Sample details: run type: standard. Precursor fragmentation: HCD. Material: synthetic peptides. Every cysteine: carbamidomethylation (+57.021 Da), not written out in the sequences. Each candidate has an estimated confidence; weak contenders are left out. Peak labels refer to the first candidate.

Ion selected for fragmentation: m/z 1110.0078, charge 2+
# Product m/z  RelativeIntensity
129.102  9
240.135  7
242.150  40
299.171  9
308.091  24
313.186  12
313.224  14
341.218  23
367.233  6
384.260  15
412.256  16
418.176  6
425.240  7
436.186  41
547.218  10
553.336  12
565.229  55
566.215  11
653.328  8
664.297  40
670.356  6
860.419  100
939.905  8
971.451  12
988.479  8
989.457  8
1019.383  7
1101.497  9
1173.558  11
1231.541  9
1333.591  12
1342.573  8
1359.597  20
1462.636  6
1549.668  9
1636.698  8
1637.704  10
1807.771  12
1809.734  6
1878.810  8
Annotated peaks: 308.091 (y2 +CE), 436.186 (y3 +K), 565.229 (y4 +E), 664.297 (y5 +V), 860.419 (y7 +PV), 988.479 (y8 +Q), 1173.558 (y10 +GQ), 1333.591 (y11 +C), 1462.636 (y12 +E), 1549.668 (y13 +S), 1636.698 (y14 +S), 1807.771 (y16 +GN), 1878.810 (y17 +A), 939.905 (y17(2+)), 242.150 (b3 +AGI), 341.218 (b4 +V), 412.256 (b5 +A), 670.356 (b8 +GNS), 1231.541 (b13), 1359.597 (b14 +Q), 418.176 (y3-18), 547.218 (y4-18), 971.451 (y8-17), 653.328 (b8-17), 1342.573 (b14-17), 313.224 (a4), 384.260 (a5), 1101.497 (precursor-17(2+)), 425.240 (int. PVVE), 553.336 (int. PVVEK), 1637.704 (y14 13C)
Hits:
  AGIVAGNSSECGQQPVVEKCE (99%)
Mass error: +0.7 ppm
Neutral mass: 2218.001 Da
Stretches of unproven order: A1-I3, G6-N7, G12-Q13, P15-V16, C20-E21